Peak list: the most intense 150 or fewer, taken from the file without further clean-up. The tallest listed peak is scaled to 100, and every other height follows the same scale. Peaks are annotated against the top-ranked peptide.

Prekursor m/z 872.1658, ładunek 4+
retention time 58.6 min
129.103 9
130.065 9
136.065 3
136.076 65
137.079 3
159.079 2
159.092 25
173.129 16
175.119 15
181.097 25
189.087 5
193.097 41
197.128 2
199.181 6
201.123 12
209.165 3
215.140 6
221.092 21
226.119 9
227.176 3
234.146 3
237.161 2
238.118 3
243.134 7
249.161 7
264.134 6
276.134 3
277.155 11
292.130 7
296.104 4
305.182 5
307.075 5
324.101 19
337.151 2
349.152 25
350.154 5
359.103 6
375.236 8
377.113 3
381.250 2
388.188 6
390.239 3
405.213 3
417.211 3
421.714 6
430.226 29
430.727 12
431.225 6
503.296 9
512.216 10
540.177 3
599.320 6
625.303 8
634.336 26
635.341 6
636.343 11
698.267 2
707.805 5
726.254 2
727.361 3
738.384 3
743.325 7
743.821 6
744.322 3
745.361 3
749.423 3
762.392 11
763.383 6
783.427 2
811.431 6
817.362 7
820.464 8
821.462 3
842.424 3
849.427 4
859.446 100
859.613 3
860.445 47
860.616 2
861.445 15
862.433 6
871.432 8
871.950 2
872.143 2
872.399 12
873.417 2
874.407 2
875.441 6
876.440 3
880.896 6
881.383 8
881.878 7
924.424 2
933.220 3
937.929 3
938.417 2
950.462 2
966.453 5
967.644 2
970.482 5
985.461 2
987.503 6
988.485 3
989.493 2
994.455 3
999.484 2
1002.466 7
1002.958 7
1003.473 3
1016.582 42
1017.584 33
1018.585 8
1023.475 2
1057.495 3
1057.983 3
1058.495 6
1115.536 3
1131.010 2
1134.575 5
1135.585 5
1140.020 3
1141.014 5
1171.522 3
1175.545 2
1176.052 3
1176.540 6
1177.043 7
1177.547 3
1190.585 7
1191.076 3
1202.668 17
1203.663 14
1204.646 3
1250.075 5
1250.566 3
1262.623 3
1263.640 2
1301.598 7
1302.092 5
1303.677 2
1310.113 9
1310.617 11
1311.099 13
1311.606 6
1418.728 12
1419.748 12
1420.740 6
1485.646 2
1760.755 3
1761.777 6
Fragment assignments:
175.12: y1
375.24: y3
503.30: y4
634.34: y5
762.39: y6
859.45: y7
430.23: y7^2+
987.50: y8
1134.58: y9
1262.62: y11
1175.55: y18^2+
1310.11: y21^2+
221.09: b2
349.15: b3
512.22: b4
625.30: b5
738.38: b6
1141.01: b18^2+
1176.54: b19^2+
1250.08: b20^2+
745.36: y6-NH3
842.42: y7-NH3
421.71: y7-NH3^2+
970.48: y8-NH3
1301.60: y21-NH3^2+
849.43: b7-H2O
193.10: a2
173.13: internal-SL-CO
199.18: internal-LL-CO
201.12: internal-SL
215.14: internal-LE-CO
226.12: internal-QP
227.18: internal-LL
243.13: internal-LE
249.16: internal-YL-CO
264.13: internal-YQ-CO
276.13: internal-FQ
277.16: internal-YL
292.13: internal-YQ
390.24: internal-YLL
405.21: internal-QYL
136.08: imm(Y)
159.09: imm(W)
137.08: imm(Y) 13C
350.15: b3 13C
430.73: y7^2+ 13C
431.23: y7^2+ 13C2
635.34: y5 13C
860.45: y7 13C
861.45: y7 13C2
1135.59: y9 13C
1176.05: y18^2+ 13C
1177.04: b19^2+ 13C
1177.55: b19^2+ 13C2
1250.57: b20^2+ 13C
1302.09: y21-NH3^2+ 13C
1310.62: y21^2+ 13C
Candidate: GYQYLLEPGDFRHW(diox)NEWGAFQPQMQSLR (40%); or GYQYLLEPGDFRHWNEW(diox)GAFQPQMQSLR (40%); or anything else (20%)
Positional isomers that this scan does not fully resolve.
Observed mass: 3484.634 Da

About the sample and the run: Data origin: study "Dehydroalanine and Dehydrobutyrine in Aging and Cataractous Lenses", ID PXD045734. Species sampled: Homo sapiens. Enzyme: trypsin. How were the spectra acquired? On Q Exactive, using HCD.